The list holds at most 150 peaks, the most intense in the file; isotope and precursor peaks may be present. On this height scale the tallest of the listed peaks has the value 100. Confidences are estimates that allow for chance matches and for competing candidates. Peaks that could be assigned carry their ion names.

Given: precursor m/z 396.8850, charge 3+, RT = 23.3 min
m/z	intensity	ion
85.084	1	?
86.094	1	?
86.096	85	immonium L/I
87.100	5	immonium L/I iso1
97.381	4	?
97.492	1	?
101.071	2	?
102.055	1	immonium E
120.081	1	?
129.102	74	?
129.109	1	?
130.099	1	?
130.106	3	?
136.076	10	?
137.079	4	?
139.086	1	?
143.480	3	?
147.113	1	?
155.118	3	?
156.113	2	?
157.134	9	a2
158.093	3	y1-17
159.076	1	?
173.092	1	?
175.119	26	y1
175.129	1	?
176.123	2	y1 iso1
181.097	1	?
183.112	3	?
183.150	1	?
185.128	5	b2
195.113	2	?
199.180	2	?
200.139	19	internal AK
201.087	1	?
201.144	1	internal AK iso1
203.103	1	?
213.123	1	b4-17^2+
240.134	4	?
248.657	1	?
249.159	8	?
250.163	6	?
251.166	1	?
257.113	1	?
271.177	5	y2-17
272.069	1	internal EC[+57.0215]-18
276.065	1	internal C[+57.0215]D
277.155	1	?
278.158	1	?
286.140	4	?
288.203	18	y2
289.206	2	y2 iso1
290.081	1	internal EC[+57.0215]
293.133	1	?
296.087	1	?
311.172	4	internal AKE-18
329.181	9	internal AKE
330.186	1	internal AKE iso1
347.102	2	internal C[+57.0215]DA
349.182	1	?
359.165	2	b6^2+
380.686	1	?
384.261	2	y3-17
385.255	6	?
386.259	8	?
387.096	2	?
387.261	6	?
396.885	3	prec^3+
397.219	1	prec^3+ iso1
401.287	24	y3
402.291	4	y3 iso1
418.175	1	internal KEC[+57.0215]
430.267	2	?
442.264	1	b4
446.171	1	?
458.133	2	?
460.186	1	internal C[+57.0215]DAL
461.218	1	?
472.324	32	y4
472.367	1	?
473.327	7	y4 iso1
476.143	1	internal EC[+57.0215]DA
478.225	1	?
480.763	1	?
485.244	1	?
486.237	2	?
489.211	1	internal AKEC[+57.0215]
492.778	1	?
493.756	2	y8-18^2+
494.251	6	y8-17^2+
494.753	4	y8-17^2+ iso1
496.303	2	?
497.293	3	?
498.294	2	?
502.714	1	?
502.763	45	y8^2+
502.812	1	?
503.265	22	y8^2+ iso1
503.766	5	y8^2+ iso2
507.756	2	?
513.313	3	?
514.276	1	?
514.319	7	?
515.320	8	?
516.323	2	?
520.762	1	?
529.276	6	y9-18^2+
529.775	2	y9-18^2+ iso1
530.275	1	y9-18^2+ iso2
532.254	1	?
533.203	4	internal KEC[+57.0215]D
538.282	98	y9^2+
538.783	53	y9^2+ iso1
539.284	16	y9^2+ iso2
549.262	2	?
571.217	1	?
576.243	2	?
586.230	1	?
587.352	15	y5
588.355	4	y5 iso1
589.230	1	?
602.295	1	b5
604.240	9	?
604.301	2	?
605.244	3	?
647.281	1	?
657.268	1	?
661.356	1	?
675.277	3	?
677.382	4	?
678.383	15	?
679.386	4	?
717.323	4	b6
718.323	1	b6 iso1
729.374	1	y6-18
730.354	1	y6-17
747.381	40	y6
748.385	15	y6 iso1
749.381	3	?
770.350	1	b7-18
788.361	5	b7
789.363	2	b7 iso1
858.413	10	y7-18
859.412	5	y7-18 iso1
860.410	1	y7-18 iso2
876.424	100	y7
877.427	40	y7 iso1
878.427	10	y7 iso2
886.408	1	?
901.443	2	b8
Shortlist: {"IAKEC[+57.0215]DALIR": 0.99}
PTMs: carbamidomethylation on C5
Molecular formula: C50H89N15O16S
Theoretical neutral mass: 1187.6332 Da
Bond coverage: 9 of 9
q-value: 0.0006
Protein match: Mitotic chromosome and X-chromosome-associated protein mix-1 (mix-1, Q09591)
Protein positions: 907-916

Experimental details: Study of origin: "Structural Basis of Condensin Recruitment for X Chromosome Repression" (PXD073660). Sampled organism(s): Caenorhabditis elegans. Sample conditions: treatment: BS3 cross-linking; dose: 0.5 mM BS3; extract: in-gel trypsin digest of cross-linked bands. Protein cleavage by trypsin. Acquisition was done on Orbitrap Ascend.